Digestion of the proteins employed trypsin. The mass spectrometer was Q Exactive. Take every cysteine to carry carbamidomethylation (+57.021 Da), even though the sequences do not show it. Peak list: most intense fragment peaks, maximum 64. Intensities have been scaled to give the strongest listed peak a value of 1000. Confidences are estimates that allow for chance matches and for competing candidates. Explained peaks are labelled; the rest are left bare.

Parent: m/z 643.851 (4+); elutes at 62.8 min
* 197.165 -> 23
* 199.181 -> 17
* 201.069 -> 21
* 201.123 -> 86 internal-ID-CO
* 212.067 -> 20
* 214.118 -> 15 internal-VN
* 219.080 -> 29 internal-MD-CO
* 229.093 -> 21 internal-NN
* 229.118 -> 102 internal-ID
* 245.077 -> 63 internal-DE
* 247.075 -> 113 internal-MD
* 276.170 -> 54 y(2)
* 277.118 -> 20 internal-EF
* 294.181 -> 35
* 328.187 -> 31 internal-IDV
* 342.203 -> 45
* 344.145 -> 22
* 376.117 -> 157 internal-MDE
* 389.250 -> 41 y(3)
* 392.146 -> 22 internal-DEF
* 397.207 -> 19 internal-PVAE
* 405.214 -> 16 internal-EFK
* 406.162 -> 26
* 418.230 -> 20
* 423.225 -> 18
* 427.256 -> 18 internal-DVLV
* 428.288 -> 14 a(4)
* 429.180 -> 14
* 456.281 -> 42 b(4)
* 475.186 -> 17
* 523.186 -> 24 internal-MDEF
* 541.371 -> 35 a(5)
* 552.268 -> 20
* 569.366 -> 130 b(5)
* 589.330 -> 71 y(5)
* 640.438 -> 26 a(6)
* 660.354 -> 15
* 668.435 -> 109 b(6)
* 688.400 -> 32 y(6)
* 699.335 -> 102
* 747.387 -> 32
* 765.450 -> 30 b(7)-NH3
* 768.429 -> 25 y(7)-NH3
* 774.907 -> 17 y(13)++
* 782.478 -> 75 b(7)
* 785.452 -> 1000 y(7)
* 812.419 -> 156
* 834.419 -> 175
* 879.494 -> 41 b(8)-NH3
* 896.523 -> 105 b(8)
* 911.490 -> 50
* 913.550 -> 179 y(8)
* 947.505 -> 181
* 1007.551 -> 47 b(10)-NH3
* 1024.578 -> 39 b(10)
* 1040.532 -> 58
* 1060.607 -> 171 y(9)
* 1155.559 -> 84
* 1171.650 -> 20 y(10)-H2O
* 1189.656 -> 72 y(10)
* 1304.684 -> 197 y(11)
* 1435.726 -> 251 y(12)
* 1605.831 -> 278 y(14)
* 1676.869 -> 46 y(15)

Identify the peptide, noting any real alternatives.
KIDVLVNNAGIMDEFKPVAEITR - almost certain

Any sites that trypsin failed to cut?
Count: 1. Location: after K1.

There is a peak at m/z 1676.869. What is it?
At m/z 1676.869 the ion is y(15), which denotes the last 15 residues (AGIMDEFKPVAEITR), charge 1+.

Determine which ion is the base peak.
Identity of m/z 785.452: y(7) - the last 7 residues (PVAEITR), charge 1+.

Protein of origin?
Oxidoreductase, short chain dehydrogenase/reductase family protein (FUT82_04375, A0A0B7GW07, Treponema phagedenis), residues 82 to 104.